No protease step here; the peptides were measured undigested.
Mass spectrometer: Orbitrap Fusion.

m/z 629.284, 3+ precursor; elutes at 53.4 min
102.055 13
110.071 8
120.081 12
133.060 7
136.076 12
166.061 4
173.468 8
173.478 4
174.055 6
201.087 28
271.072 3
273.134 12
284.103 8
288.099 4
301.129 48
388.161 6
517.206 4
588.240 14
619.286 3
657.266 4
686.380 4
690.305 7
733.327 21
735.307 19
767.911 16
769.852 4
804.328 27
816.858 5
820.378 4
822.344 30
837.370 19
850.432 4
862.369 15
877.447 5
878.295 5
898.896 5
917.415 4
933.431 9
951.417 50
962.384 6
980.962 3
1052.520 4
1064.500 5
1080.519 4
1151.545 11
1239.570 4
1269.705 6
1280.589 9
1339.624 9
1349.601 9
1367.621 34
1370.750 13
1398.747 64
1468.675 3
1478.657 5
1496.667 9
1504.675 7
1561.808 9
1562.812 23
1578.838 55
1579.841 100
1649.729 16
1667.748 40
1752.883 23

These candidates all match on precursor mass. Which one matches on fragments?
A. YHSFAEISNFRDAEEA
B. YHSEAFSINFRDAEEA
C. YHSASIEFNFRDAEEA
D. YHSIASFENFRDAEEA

Option B: YHSEAFSINFRDAEEA.

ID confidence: 99%
Peak annotations: E immonium 102.055 | H immonium 110.071 | F immonium 120.081 | Y immonium 136.076 | y2-H2O 201.087 | a2 273.134 | b2 301.129 | b3 388.161 | b4 517.206 | b5 588.240 | y6 690.305 | b6 735.307 | b13++ 769.852 | b7-H2O 804.328 | b7 822.344 | y7 837.370 | b15++ 898.896 | b8-H2O 917.415 | y8 951.417 | y9 1064.500 | y10 1151.545 | y11-H2O 1280.589 | b14-H2O 1649.729 | b14 1667.748